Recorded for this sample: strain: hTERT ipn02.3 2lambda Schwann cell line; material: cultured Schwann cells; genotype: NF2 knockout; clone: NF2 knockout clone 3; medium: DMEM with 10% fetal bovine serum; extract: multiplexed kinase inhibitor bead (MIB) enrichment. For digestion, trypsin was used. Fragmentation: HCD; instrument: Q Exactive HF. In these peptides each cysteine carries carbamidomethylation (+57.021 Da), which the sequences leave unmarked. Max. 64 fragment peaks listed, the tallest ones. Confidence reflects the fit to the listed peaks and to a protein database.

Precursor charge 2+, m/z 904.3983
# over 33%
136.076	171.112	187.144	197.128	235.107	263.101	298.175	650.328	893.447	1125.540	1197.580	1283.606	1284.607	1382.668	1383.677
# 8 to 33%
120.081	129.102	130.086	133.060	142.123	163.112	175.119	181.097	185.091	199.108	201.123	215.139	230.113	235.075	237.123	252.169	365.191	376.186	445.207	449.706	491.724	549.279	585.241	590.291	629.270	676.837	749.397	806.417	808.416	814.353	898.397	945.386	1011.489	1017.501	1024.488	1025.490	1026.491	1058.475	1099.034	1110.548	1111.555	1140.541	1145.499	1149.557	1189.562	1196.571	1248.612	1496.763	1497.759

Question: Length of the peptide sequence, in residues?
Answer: 16 residues long.

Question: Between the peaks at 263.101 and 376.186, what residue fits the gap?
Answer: A gap of 113.085 fits leucine or isoleucine (L/I), residue mass 113.084.

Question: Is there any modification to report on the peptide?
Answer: Modifications to report: none.

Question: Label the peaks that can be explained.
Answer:
120.081,immonium F
133.060,y1
230.113,y2
235.107,a2
263.101,b2
376.186,b3
445.207,b4-H2O
629.270,y5
814.353,y7
945.386,y8
1058.475,y9
1145.499,y10

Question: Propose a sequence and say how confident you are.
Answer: DFLSEASIMGQFDHPN
Match confidence: 99%

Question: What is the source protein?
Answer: Ephrin type-A receptor 8 (EPHA8, P29322), residues 680 to 695 (other genes whose proteins hold it: 4).

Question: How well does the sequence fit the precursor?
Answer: By calculation the m/z is 904.4014, which means an error of -3.5 ppm.

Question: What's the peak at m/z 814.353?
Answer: m/z 814.353 represents y7, namely the last 7 residues (GQFDHPN), charge 1+.

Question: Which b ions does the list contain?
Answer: b2 and b3.